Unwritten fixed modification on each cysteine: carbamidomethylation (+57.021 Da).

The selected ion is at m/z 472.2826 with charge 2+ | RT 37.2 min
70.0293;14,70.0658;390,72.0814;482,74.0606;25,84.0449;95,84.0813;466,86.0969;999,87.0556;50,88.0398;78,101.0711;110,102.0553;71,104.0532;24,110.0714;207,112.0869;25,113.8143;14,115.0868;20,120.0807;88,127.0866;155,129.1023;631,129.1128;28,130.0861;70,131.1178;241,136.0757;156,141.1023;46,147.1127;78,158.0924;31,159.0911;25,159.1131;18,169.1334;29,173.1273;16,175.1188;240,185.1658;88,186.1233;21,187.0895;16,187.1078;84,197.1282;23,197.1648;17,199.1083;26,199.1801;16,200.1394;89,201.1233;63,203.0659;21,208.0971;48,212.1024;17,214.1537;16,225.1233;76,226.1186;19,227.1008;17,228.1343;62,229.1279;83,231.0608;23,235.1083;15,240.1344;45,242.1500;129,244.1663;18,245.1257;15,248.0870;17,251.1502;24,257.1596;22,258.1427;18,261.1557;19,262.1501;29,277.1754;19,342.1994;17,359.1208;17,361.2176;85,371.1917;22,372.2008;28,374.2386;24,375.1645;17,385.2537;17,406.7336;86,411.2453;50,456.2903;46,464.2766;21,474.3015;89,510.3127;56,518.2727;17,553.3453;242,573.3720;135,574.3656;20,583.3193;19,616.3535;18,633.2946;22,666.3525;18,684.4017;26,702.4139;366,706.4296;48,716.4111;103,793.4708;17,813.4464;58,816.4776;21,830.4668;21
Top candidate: LQEVIVSR - firm
Matched intensity: 42% | Backbone bonds with an ion: 7 of 7 | Organism: Dreissena polymorpha | Residues whose order the peaks leave open: none
Labelled peaks: 72.0814 [imm V]; 84.0449 [imm E-H2O]; 86.0969 [imm L/I]; 101.0711 [imm Q]; 102.0553 [imm E]; 112.0869 [imm R-NH3]; 129.1128 [imm R]; 158.0924 [y1-NH3]; 175.1188 [y1]; 214.1537 [a2]; 225.1233 [b2-NH3]; 242.1500 [b2]; 245.1257 [y2-NH3]; 262.1501 [y2]; 342.1994 [internal EVI]; 361.2176 [y3]; 371.1917 [b3]; 406.7336 [y7-H2O^2]; 456.2903 [y4-H2O]; 474.3015 [y4]; 573.3720 [y5]; 684.4017 [y6-H2O]; 702.4139 [y6]; 813.4464 [y7-NH3]; 830.4668 [y7]

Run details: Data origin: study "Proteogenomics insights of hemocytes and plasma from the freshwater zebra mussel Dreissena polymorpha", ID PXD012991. The sample analysed here came from Dreissena polymorpha. The peptides result from digestion with trypsin. Analysis was carried out on Q Exactive.